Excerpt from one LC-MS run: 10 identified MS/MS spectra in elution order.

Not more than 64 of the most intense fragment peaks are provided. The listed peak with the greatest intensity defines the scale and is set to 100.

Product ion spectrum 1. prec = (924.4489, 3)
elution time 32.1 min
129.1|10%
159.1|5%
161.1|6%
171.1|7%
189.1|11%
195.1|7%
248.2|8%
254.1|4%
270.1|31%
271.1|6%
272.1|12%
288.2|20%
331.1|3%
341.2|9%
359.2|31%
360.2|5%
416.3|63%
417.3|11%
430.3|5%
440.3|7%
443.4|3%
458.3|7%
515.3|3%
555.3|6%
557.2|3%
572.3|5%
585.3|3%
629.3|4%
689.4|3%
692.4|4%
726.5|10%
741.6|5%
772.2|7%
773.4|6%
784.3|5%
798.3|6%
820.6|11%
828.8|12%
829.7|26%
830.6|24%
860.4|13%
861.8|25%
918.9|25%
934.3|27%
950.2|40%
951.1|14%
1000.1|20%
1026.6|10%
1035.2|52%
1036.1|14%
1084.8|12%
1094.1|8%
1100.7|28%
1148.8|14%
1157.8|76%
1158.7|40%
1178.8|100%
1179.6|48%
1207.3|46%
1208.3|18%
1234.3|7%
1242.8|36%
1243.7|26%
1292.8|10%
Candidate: STVAVNMSDLGSQPREDREPADPATK [secure]
Fragment annotation: y1-H2O (129.1), a2 (161.1), b2-H2O (171.1), b2 (189.1), y2 (248.2), b3-H2O (270.1), b3 (288.2), a4 (331.1), b4-H2O (341.2), b4 (359.2), b4 M+1 (360.2), y4 (416.3), y4 M+1 (417.3), a5 (430.3), b5-H2O (440.3), b5 (458.3), b6-NH3 (555.3), b6 (572.3), y13²⁺ (741.6), y24³⁺ (861.8), precursor-H2O³⁺ (918.9), y17²⁺ (934.3), y19²⁺ (1035.2), y20²⁺ (1100.7), y21-H2O²⁺ (1148.8), y21²⁺ (1157.8), b22²⁺ (1178.8), y22²⁺ (1207.3), y23²⁺ (1242.8)

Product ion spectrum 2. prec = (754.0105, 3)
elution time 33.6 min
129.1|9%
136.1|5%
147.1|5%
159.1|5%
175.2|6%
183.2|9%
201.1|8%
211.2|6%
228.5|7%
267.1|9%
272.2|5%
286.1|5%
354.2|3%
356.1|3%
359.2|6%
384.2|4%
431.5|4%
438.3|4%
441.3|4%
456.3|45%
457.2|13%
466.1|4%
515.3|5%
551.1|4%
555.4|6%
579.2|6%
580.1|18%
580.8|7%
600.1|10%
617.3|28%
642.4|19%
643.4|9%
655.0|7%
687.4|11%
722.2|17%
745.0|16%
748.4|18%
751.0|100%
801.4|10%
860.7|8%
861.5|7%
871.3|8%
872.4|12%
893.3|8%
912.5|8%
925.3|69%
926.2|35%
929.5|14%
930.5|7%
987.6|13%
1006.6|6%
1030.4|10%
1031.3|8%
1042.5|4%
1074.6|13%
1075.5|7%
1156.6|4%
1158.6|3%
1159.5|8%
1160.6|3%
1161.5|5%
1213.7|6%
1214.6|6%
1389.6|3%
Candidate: VGECSGPAAVNNSSDTESVPSPR [secure]
Fragment annotation: a2 (129.1), y1 (175.2), b6²⁺ (267.1), y2 (272.2), b3 (286.1), y3 (359.2), y4-H2O (438.3), y4 (456.3), y4 M+1 (457.2), y5 (555.4), y6 (642.4), y6 M+1 (643.4), y14²⁺ (745.0), precursor-H2O³⁺ (748.4), b10 (871.3), y8 (872.4), y18²⁺ (893.3), y9 (987.6), y10 (1074.6), y10 M+1 (1075.5), y11 (1161.5), y13 (1389.6)

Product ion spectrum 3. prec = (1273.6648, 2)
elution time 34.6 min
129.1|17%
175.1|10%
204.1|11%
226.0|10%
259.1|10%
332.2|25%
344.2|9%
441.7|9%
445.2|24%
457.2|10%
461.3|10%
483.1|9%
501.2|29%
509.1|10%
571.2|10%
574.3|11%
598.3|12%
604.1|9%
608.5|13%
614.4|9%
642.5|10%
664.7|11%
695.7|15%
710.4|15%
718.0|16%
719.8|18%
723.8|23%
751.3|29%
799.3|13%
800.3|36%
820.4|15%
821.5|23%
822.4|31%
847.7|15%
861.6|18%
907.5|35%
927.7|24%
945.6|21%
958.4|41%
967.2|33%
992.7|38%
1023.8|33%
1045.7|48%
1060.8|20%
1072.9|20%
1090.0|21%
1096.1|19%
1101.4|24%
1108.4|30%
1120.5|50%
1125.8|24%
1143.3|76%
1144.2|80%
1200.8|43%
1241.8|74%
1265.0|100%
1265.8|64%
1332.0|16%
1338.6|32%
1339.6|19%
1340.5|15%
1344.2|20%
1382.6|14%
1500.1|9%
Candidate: LSNADIHGVHSENGLVLSEELGKK [probable]
Fragment annotation: y1-H2O (129.1), y3 (332.2), y4 (445.2), b5-H2O (483.1), b5 (501.2), y5 (574.3), b7 (751.3), y15²⁺ (820.4), b16²⁺ (822.4), b9 (907.5), y18²⁺ (967.2), y19²⁺ (1023.8), b23²⁺ (1200.8), precursor-H2O²⁺ (1265.0)

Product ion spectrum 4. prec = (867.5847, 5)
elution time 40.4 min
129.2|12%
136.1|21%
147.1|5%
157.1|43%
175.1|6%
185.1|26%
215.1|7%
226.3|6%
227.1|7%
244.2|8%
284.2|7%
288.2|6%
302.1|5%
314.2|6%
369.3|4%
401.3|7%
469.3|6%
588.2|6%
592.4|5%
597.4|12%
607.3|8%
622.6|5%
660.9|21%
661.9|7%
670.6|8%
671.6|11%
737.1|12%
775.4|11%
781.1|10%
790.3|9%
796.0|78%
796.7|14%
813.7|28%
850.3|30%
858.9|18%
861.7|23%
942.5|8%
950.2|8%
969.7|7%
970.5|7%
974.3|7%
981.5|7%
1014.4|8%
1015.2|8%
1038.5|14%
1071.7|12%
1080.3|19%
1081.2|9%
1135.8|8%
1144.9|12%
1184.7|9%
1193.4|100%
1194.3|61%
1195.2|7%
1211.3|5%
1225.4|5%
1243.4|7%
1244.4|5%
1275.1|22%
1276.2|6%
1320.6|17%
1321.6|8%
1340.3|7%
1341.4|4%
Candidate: ALEETEEDHEEDPMMYPEMELESEKENKEQSQPKPK [probable]
Fragment annotation: y1-H2O (129.2), imm Y (136.1), y1 (147.1), a2 (157.1), b2 (185.1), y2-NH3 (227.1), y2 (244.2), b3 (314.2), y4 (469.3), y5 (597.4), y20³⁺ (796.0), y21³⁺ (850.3), y16²⁺ (950.2), y18²⁺ (1080.3), y19-H2O²⁺ (1135.8), y19²⁺ or b19-H2O²⁺ (1144.9), y20²⁺ (1193.4), b21²⁺ or y21²⁺ (1275.1), y22²⁺ (1340.3)

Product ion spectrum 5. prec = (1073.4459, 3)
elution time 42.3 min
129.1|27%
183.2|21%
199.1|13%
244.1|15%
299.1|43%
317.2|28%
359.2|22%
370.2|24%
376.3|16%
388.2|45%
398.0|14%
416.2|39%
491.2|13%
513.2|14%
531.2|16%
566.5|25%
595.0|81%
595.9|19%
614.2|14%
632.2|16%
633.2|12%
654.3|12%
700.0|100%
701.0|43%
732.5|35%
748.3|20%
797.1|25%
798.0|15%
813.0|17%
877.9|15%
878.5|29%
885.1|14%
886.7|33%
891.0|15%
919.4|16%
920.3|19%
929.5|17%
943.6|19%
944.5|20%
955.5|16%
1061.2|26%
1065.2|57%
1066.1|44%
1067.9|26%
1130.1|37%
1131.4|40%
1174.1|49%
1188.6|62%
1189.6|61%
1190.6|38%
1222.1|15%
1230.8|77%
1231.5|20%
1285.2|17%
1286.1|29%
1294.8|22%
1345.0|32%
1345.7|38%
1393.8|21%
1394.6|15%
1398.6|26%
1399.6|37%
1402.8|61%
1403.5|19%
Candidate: GDSGVDTQNSEGNADEEDPLGPNCYYDKTK [probable]
Fragment annotation: y1-H2O (129.1), b4-H2O (299.1), b4 (317.2), y3-NH3 (359.2), y3 (376.3), b5-H2O (398.0), b5 (416.2), y4 (491.2), b6-H2O (513.2), b6 (531.2), y9²⁺ (566.5), y10²⁺ (595.0), b7-H2O (614.2), b7 (632.2), y5 (654.3), y12²⁺ (700.0), y15²⁺ (886.7), y7 (920.3), y19²⁺ (1065.2), y9 (1131.4), y10 (1188.6), y23-H2O²⁺ (1285.2), y24²⁺ (1345.0), y12 (1398.6)

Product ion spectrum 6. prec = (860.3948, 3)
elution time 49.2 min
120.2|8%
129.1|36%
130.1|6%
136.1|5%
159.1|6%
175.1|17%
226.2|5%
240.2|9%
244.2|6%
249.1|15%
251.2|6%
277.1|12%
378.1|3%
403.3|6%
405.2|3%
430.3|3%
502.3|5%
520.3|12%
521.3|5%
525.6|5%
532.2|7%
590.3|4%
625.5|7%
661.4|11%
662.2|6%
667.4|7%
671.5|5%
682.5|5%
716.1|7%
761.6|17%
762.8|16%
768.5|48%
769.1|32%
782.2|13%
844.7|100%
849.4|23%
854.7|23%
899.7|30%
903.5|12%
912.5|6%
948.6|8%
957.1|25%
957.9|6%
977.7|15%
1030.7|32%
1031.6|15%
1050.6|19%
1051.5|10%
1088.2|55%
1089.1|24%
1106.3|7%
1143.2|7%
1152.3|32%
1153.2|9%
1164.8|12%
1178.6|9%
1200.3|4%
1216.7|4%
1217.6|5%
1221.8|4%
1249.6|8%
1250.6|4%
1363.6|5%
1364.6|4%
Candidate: FEKDFDFESANAQFNKEEIDR [secure]
Fragment annotation: y1 (175.1), a2 (249.1), b2 (277.1), y3 (403.3), b3 (405.2), b4-H2O (502.3), b4 (520.3), b4 M+1 (521.3), y4 (532.2), y10²⁺ (625.5), y5 (661.4), y5 M+1 (662.2), b5 (667.4), y11²⁺ (682.5), y13²⁺ (761.6), y19³⁺ (768.5), b6 (782.2), precursor-H2O³⁺ (854.7), y15²⁺ (899.7), y7 (903.5), y16²⁺ (957.1), y17²⁺ (1030.7), y8 (1050.6), y8 M+1 (1051.5), y18²⁺ (1088.2), y19-H2O²⁺ (1143.2), y19²⁺ (1152.3), y9 (1178.6), y20²⁺ (1216.7), y10 (1249.6), y10 M+1 (1250.6), y11 (1363.6), y11 M+1 (1364.6)

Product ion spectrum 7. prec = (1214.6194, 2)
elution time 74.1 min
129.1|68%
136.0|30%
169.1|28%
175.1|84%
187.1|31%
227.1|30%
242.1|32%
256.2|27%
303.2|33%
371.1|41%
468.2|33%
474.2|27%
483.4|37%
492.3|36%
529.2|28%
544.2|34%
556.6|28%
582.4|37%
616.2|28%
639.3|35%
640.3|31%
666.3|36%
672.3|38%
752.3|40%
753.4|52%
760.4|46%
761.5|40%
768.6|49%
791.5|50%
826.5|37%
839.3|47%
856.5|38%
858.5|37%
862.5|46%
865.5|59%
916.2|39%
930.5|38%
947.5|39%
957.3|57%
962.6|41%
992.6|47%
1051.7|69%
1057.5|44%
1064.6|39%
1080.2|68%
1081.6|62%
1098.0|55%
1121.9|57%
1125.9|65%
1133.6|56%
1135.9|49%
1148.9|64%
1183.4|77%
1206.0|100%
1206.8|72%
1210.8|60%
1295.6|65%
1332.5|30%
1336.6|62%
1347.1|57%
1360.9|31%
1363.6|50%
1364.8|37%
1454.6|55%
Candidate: SFKEFLLSLDDSVDETEAVKR [secure]
Fragment annotation: y1 (175.1), y2 (303.2), b4-H2O (474.2), b4 (492.3), y11-H2O²⁺ or y11-NH3²⁺ (616.2), b5 (639.3), b6 (752.3), b7 (865.5), y8 (947.5), y10 (1133.6), precursor-H2O²⁺ (1206.0), b11 (1295.6), y12 (1363.6)

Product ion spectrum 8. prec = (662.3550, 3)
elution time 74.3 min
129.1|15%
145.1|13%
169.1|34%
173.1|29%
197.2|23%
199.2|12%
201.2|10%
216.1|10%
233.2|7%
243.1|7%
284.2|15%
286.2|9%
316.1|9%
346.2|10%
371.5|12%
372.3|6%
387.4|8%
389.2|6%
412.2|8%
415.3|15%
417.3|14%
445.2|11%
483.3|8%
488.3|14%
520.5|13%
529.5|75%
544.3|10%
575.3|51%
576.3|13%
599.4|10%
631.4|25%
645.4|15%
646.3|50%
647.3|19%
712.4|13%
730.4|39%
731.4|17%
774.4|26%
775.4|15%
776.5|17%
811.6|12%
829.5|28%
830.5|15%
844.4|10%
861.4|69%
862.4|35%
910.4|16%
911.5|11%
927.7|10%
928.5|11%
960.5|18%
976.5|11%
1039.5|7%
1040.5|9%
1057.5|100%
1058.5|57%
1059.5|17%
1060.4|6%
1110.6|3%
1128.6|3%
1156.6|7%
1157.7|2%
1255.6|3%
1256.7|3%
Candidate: TAIECLVVVPVSQASANQR [secure]
Fragment annotation: a2 (145.1), b2 (173.1), b3 (286.2), b4 (415.3), y3 (417.3), y4 (488.3), y10-H2O²⁺ (520.5), y10²⁺ (529.5), y5 (575.3), y5 M+1 (576.3), b6 (631.4), y6 (646.3), y6 M+1 (647.3), b7-H2O (712.4), b7 (730.4), b7 M+1 (731.4), y7 (774.4), y7 M+1 (775.4), b8 (829.5), b8 M+1 (830.5), y8-NH3 (844.4), y8 (861.4), y8 M+1 (862.4), b9 (928.5), y9 (960.5), y10-H2O (1039.5), y10-NH3 (1040.5), y10 (1057.5), y10 M+1 (1058.5), y11 (1156.6), y11 M+1 (1157.7), y12 (1255.6), y12 M+1 (1256.7)

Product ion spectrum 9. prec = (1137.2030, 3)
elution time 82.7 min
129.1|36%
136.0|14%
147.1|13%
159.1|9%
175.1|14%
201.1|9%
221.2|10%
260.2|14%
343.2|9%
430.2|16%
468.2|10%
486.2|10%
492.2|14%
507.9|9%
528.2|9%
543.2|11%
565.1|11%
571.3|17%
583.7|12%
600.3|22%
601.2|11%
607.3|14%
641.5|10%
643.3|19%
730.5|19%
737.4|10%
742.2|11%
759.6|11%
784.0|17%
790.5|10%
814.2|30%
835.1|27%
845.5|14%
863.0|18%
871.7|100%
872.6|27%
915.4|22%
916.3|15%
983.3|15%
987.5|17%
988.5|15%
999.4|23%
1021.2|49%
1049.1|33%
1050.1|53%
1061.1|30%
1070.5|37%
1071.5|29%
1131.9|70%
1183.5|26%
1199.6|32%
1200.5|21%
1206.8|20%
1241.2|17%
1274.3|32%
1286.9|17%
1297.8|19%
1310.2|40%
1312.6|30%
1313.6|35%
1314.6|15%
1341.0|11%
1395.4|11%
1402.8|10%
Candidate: TFQGHTNEVNAIKWDPSGMLLASCSDDMTLK [secure]
Fragment annotation: y1-H2O (129.1), y1 (147.1), imm W (159.1), a2 (221.2), y2 (260.2), y3-H2O (343.2), y4 (492.2), b9²⁺ (507.9), b10²⁺ (565.1), b5 (571.3), b11²⁺ (600.3), y5 (607.3), b14²⁺ (814.2), y16²⁺ (835.1), b15²⁺ (871.7), b8 (915.4), b8 M+1 (916.3), y9 (999.4), y10 (1070.5), y10 M+1 (1071.5), y11 (1183.5), b11 (1199.6), b11 M+1 (1200.5), b12 or y24²⁺ (1312.6)

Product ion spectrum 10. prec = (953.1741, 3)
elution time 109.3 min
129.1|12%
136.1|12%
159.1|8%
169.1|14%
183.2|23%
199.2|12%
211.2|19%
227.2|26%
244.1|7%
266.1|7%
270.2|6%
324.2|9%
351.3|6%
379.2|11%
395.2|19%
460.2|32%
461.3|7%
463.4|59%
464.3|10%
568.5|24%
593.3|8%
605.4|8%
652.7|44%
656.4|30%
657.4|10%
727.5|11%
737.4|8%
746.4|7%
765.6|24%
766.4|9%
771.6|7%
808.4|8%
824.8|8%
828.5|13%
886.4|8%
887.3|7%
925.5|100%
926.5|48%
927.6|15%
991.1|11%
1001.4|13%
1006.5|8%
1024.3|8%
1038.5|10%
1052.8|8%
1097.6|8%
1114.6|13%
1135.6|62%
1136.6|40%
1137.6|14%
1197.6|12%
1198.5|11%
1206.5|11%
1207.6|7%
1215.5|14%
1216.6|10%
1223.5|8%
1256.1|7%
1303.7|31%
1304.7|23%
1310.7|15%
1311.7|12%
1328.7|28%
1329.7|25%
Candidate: DKYSVFNFLTLPEPAPLPTAPVPSEK [secure]
Fragment annotation: y1-H2O (129.1), imm Y (136.1), b2-NH3 (227.2), b2 (244.1), a3 (379.2), y4 (460.2), y4 M+1 (461.3), y9²⁺ (463.4), y11²⁺ (568.5), b5 (593.3), y13²⁺ (652.7), y6 (656.4), y6 M+1 (657.4), y7 (727.5), y15²⁺ (765.6), y8 (828.5), y9 (925.5), y9 M+1 (926.5), b8 (1001.4), b18-H2O²⁺ (1006.5), y10 (1038.5), b9-NH3 (1097.6), b9 (1114.6), y11 (1135.6), y11 M+1 (1136.6), b10-H2O (1197.6), b10 (1215.5), b10 M+1 (1216.6), y13 (1303.7), y13 M+1 (1304.7), b11-H2O (1310.7), b11 (1328.7), b11 M+1 (1329.7)

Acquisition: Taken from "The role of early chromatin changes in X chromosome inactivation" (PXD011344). Taxonomy: Mus musculus. The sample: strain: TX1072 female embryonic stem cell line or derived clone; material: embryonic stem cell nuclear extract; extract: anti-FLAG immunoprecipitation, on-bead digest. Proteins were proteolysed with trypsin. MS instrument: Orbitrap Fusion | fragmentation: HCD. Low-resolution MS/MS; allow 0.5 m/z on fragment masses.